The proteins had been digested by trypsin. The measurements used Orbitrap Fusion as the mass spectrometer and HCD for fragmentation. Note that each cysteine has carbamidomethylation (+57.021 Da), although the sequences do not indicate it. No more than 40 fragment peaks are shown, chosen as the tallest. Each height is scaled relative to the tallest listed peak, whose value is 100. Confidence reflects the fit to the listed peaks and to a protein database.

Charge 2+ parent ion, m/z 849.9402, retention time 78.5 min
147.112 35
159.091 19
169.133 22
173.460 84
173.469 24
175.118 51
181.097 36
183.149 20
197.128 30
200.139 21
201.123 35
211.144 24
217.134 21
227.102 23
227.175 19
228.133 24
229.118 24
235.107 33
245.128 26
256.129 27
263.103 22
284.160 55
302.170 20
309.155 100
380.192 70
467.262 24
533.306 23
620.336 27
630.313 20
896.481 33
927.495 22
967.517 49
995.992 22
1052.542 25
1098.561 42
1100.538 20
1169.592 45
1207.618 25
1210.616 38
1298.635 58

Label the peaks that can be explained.
175.118 (y1), 284.160 (b3-H2O), 302.170 (b3), 533.306 (y5), 620.336 (y6), 896.481 (y8), 967.517 (y9), 1098.561 (y10), 1169.592 (y11), 1298.635 (y12)

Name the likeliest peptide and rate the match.
TSLVEAMAYLSGITSR
Assignment confidence: 99%